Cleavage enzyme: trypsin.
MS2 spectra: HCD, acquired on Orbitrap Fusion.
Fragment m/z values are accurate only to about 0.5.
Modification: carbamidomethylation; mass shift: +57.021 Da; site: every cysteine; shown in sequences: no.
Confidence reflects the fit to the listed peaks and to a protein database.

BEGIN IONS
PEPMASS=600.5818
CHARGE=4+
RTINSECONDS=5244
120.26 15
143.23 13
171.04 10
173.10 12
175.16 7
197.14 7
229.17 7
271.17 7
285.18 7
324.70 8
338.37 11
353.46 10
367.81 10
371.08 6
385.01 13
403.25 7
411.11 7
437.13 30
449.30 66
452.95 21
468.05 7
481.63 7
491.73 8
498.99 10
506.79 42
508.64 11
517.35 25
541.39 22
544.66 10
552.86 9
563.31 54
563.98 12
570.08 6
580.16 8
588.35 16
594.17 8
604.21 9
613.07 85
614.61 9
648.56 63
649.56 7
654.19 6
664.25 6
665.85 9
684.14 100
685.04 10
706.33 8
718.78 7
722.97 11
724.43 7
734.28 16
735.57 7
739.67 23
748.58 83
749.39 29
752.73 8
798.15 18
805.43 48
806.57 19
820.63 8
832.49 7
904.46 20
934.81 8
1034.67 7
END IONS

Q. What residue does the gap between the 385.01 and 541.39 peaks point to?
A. Delta = 156.38; match: arginine (R) (residue mass 156.10).

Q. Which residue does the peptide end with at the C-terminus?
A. Arginine, i.e. R.

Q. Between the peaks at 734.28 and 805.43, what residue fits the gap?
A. The gap amounts to 71.15; the matching residue is alanine (A) at residue mass 71.04.

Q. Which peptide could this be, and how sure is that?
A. SLHVPEAAVEAAVLDALGDRPIR
Probability correct: 99%

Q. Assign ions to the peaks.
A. 173.10 a2, 175.16 y1, 367.81 b7^2, 385.01 y3, 437.13 b4, 449.30 y8^2, 452.95 b9^2, 506.79 y9^2, 517.35 b10^2, 541.39 y4, 552.86 b11^2, 563.31 y10^2, 588.35 b12^2, 613.07 y11^2, 648.56 y12^2, 684.14 y13^2, 706.33 a7, 734.28 b7, 748.58 y14^2, 798.15 y15^2, 805.43 b8, 806.57 b8 13C, 904.46 b9

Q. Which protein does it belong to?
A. ArsR family transcriptional regulator (KEC54_09185, A0AAX3WJE0), residues 143 to 165; it is shared, with other genes numbering 1.